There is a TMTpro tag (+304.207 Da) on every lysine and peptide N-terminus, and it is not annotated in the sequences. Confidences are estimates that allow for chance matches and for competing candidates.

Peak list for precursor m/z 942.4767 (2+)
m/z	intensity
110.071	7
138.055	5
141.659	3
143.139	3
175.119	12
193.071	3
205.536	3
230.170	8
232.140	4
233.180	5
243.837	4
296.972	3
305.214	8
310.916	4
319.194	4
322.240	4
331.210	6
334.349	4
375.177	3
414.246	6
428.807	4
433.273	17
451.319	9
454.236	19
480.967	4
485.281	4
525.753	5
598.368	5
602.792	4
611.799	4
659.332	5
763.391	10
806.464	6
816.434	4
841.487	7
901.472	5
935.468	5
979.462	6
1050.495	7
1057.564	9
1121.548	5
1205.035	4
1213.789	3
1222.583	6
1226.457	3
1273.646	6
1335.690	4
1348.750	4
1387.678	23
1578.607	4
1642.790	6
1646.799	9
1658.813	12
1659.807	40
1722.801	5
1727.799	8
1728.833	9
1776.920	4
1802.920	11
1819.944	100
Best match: QGGSESEAATLAM(ox)VGR [99%]
Molecular formula: C70[13C]7H131N21[15N]2O29S
Cleavages seen: 10 of 15
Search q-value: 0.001
Taxon: Mus musculus
Observed mass: 1882.939 Da
Interpreted peaks:
175.12,y1
232.14,y2
331.21,y3
433.27,b1
763.39,b5
979.46,b7
1050.50,b8
1121.55,b9
1222.58,b10
1335.69,b11
414.25,y4-CH4SO
485.28,y5-CH4SO
598.37,y6-CH4SO
816.43,y8-H2O
841.49,y9-CH4SO
1057.56,y11-CH4SO
1273.65,y13-CH4SO
1387.68,y15-CH4SO
305.21,whole tag

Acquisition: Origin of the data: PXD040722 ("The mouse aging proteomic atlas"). Organism: Mus musculus. Experimental condition: strain: C57BL/6J; genotype: wild type; mixed in run: ages 6, 15, 24 and 30 months. The proteins underwent trypsin digestion. Analysis was carried out on Orbitrap Fusion Lumos.